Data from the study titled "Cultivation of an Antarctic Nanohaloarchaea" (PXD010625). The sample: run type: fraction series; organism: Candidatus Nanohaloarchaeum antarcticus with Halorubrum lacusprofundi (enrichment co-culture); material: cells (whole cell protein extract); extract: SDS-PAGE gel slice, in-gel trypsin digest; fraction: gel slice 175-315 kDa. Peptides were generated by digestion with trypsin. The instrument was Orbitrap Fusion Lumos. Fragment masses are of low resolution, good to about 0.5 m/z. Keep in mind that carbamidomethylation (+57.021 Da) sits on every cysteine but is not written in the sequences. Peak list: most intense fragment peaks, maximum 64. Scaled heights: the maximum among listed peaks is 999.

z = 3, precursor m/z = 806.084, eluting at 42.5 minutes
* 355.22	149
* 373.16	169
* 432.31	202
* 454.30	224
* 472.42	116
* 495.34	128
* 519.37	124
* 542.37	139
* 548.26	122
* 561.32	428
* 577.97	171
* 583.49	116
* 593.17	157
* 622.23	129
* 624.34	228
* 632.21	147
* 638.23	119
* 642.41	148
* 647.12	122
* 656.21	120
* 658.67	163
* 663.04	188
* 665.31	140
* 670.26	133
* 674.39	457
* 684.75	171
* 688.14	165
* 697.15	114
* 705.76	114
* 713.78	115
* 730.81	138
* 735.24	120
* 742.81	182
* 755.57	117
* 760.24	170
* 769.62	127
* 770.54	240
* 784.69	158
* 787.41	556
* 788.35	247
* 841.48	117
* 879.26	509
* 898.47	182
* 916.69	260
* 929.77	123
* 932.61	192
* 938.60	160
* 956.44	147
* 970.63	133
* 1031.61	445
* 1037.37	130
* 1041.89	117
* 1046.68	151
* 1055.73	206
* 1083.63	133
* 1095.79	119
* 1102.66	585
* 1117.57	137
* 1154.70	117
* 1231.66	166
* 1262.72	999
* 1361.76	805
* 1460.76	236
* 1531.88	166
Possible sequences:
* ATVTVSTPGAAVVCADELLESAVR - 0.99
PTMs: only the fixed ones
Theoretical neutral mass: 2415.2315 Da
Share of listed intensity explained: 61%
Annotated peaks: y4 432.31; y5 561.32; y6 674.39; y7 787.41; y8 916.69; y9 1031.61; y10 1102.66; y11 1262.72; y12 1361.76; y13 1460.76; y13 2+ 730.81; y14 1531.88; y17 2+ 879.26; y18 2+ 929.77; b4 373.16; b5 472.42; b11 956.44; b12 1055.73; b13 1154.70; b13 2+ 577.97; y7-NH3 770.54; b4-H2O 355.22; b5-H2O 454.30; b7-H2O 642.41; b11-H2O 938.60; b12-H2O 2+ 519.37; y7 13C 788.35